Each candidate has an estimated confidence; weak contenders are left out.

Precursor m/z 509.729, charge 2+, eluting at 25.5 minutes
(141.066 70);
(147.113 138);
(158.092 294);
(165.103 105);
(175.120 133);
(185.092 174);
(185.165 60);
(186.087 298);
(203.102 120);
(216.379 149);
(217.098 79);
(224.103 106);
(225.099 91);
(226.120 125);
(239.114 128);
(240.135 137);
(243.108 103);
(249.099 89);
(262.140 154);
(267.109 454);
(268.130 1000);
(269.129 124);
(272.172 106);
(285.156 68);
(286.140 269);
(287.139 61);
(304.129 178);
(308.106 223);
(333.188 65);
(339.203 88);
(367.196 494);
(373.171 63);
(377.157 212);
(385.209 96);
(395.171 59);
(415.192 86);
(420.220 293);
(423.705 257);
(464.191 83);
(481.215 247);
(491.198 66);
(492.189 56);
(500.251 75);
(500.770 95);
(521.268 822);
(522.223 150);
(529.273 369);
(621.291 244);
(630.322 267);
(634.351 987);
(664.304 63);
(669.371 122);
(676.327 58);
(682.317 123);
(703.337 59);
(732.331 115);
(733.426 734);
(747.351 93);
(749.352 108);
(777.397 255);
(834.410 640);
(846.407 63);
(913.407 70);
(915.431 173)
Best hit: DGPQVMEDK, fairly high, 90%
Modifications: none; Formula: C41H67N11O17S; Calculated mass: 1017.4437 Da; Matched intensity: 11%; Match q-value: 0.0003; Taxon: Bos taurus
Ion assignments: 423.705 y7(2+), 621.291 y5, 262.140 y2, 522.223 y4, 147.113 y1, 732.331 y6-NH3, 749.352 y6, 415.192 y7-NH3(2+), 373.171 y3-H2O, 846.407 y7
Further peaks fit a co-eluting peptide: NAGFTPQER, 2+, precursor 510.25. Ions: 175.120 y1, 186.087 b2, 243.108 b3, 529.273 y4, 630.322 y5, 834.410 y7

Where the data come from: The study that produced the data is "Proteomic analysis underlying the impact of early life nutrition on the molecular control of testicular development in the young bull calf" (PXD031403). In terms of species, the sample is from Bos taurus. Recorded for this sample: material: testes parenchyma. Digest: trypsin. The instrument was Q Exactive, and the fragmentation method was HCD.